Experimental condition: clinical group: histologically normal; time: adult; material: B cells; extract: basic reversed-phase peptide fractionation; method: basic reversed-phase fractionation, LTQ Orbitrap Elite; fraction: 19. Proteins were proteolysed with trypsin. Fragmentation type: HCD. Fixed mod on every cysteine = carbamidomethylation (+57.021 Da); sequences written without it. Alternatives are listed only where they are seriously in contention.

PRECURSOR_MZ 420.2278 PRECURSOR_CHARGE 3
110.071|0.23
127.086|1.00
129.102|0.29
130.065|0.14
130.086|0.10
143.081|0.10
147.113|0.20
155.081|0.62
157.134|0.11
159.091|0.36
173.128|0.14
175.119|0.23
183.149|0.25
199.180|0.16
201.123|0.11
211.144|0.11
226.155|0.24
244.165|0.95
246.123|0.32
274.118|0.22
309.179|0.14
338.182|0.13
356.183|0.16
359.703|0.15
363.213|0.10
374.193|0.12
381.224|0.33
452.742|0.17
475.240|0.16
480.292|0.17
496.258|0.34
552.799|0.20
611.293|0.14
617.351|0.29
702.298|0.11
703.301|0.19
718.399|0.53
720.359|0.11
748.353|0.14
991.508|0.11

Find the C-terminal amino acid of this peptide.
The residue is lysine (K).

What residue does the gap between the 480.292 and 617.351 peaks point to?
gap=137.059; residue=histidine (H); residue mass=137.059

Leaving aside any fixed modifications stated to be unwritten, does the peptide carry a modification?
No modifications to list.

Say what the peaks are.
y1 at 147.113, y2 at 244.165, y3 at 381.224, y4 at 480.292, y5 at 617.351, y5++ at 309.179, y6 at 718.399, y6++ at 359.703, y7++ at 452.742, y8 at 991.508, y8++ at 496.258, y9++ at 552.799, b2 at 155.081, y1-H2O at 129.102, y1-NH3 at 130.086, y2-H2O at 226.155, y3-H2O at 363.213, a2 at 127.086, int(LS-CO) at 173.128, int(PL-CO) at 183.149, int(LS) at 201.123, int(PL) at 211.144, int(SW-CO) at 246.123, int(SW) at 274.118, int(THV) at 338.182, int(HVH) at 374.193, int(THVH) at 475.240, imm. H at 110.071, imm. W at 159.091

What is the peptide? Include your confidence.
  GPLSWTHVHPK: 99%